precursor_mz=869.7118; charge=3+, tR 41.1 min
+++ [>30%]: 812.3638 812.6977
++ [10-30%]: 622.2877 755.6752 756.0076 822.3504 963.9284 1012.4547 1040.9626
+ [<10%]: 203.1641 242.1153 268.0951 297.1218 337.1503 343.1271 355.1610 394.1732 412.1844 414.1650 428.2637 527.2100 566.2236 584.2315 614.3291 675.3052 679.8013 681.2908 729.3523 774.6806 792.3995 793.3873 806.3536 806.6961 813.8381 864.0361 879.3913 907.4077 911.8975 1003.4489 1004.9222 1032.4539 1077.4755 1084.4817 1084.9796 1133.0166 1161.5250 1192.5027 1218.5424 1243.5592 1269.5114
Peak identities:
| m/z | ion |
|---|---|
| 242.1153 | int(GPS) |
| 268.0951 | b3-H2O |
| 343.1271 | b4 |
| 355.1610 | int(P(+15.99)GPS) |
| 412.1844 | int(P(+15.99)GPSG) |
| 428.2637 | y4 |
| 527.2100 | b6 |
| 566.2236 | b7-H2O |
| 584.2315 | b7 |
| 614.3291 | y6 |
| 622.2877 | y12++ |
| 679.8013 | y13++ |
| 681.2908 | b8 |
| 729.3523 | y7 |
| 774.6806 | y24+++ |
| 812.3638 | y25+++ |
| 812.6977 | y25+++ isotope |
| 813.8381 | y16-NH3++ |
| 822.3504 | y16++ |
| 864.0361 | parent-NH3+++ |
| 907.4077 | y18++ |
| 963.9284 | y19++ |
| 1003.4489 | y20-H2O++ |
| 1012.4547 | y20++ |
| 1032.4539 | y21-NH3++ |
| 1040.9626 | y21++ |
| 1077.4755 | b12 |
| 1084.4817 | y22++ |
| 1084.9796 | y22++ isotope |
| 1133.0166 | y23++ |
| 1161.5250 | y24++ |
| 1243.5592 | y12 |
Peptide call: GDP(+15.99)GPSGPP(+15.99)GIP(+15.99)GDDGERGDDGEVGPR, 0.70

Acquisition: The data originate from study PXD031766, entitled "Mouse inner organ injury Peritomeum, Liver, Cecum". Organism: Mus musculus. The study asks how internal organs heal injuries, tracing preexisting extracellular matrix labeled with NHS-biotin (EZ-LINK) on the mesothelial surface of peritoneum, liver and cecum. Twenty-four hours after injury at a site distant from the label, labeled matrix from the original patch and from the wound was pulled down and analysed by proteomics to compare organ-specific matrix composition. Sample details: strain: C57BL/6J; genotype: wild type; material: peritoneum; site: original labeled patch; treatment: surface matrix labeling with NHS-biotin and distant injury; time: 24 hours post injury; extract: streptavidin pulldown of biotin-labeled matrix. The digest was prepared with trypsin. The fragmentation method was HCD, and the measurements were made on Q Exactive HF.